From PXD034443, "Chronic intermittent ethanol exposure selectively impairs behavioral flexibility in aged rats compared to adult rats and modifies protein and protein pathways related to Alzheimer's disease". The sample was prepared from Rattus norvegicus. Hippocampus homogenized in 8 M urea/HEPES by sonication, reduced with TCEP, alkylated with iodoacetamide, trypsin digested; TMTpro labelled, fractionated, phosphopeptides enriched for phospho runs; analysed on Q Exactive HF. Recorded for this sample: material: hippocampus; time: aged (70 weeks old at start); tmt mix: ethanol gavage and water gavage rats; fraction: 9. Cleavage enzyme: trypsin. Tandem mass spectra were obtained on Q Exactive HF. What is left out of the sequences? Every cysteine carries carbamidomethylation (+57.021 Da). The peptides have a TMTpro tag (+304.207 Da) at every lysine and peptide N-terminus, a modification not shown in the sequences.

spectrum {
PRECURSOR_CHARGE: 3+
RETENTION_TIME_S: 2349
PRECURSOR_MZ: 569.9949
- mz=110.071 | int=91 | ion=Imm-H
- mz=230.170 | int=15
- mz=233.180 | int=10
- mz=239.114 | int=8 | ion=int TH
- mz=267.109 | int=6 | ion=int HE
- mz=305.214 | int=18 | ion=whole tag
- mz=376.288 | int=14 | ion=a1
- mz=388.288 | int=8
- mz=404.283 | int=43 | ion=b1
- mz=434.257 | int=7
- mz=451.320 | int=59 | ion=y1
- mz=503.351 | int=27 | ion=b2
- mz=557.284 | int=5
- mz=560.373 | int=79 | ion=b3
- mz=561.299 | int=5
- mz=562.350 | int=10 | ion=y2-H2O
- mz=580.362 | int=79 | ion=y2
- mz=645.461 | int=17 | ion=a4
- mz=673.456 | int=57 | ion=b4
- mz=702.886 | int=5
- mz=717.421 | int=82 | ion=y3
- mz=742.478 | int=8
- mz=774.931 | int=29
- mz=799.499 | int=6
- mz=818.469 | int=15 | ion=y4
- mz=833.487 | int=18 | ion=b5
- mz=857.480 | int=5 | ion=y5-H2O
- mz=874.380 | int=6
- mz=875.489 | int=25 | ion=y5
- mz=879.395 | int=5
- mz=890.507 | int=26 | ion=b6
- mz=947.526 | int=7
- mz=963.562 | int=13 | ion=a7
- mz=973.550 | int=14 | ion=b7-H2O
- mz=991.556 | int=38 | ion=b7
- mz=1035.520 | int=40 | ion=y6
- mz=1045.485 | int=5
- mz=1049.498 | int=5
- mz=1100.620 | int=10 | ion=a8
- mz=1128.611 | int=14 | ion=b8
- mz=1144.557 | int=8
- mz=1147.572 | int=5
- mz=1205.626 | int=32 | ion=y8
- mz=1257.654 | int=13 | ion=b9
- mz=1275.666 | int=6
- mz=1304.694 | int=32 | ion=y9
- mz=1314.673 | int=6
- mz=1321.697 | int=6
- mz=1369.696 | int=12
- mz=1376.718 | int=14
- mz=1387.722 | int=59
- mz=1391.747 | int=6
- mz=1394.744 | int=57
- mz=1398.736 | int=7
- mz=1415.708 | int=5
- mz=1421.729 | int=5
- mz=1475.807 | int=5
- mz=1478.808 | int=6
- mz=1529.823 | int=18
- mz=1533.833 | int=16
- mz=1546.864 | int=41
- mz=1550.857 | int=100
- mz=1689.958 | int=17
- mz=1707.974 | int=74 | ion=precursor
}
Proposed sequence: VVGICGTHEK [0.99]
Formula: C62[13C]14H128N16[15N]4O21S; Monoisotopic mass: 1706.9635 Da; Error: -0.4 ppm